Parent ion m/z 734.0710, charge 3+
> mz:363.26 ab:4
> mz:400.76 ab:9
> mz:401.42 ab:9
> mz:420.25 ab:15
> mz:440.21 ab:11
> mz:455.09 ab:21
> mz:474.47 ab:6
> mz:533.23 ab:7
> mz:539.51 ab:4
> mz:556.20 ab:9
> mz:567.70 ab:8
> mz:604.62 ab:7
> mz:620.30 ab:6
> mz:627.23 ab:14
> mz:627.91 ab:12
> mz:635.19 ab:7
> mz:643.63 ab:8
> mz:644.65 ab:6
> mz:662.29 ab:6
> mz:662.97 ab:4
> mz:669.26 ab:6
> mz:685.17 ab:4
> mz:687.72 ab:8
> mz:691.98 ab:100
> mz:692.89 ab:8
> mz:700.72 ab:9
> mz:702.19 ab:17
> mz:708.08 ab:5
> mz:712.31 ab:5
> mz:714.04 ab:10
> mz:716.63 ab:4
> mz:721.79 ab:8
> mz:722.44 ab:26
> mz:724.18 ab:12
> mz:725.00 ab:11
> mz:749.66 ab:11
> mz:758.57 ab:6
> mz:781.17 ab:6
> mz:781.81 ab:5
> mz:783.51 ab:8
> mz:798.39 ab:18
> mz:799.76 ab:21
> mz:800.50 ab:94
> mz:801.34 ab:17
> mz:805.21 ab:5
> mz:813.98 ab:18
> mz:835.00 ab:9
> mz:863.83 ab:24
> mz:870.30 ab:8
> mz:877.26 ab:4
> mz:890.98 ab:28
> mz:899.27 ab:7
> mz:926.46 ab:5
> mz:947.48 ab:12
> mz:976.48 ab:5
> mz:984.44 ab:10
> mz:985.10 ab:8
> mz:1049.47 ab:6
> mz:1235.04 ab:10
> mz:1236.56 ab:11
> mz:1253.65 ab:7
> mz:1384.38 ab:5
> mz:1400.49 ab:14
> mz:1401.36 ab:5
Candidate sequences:
1. TLGNAVEIPVSATFPVALGDTK (probable)
PTMs: none; Formula: C99H162N24O32; Monoisotopic mass: 2199.1787 Da; Precursor mass error: +5.7 ppm; Explained intensity: 55%; Bond coverage: 8 of 21; Protein match: Rubrerythrin family protein (rbr1, A0A1F2PEE8); Specificity: one end was not made by the enzyme; Residues whose order the peaks leave open: T1-V6, P9-T13, P15-A17, D20-K22
Ion assignments: 363.26 y3+, 400.76 y8++, 420.25 y4+, 440.21 b5-NH3+, 474.47 y9++, 533.23 y5+, 556.20 b6+, 567.70 b12-H2O++, 627.23 b13++, 685.17 b7+, 691.98 b14-H2O++, 700.72 b14++, 702.19 y14++, 749.66 b15++ or y15-H2O++, 758.57 y15++, 798.39 b8+, 800.50 y8+, 801.34 y8+ isotope, 813.98 y16-H2O++, 890.98 b18++, 947.48 y9+, 976.48 b10-H2O+, 984.44 y20-H2O++, 1253.65 b13+

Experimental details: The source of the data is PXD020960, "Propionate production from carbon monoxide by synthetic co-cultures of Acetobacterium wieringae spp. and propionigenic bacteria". The study's record names Acetobacterium wieringae and Anaerotignum neopropionicum DSM 3847. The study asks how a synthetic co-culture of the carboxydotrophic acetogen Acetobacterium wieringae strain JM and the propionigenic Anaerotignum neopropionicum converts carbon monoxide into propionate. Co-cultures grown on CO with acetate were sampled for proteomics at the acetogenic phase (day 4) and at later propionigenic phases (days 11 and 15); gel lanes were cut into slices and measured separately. Experimental condition: strain: Acetobacterium wieringae strain JM + Anaerotignum neopropionicum DSM 3847; material: cell pellet; treatment: carbon monoxide with 20 mM acetate; medium: basal medium with 1 mM formate, 0.1 g/L yeast extract, 20 mM acetate, CO/N2/CO2 (50:30:20) headspace; time: day 15; extract: SDS lysate, in-gel trypsin digest; fraction: gel slice 3. The protease here was trypsin. Instrument: LTQ Orbitrap, CID. MS2 resolution: low (0.5 m/z tolerance).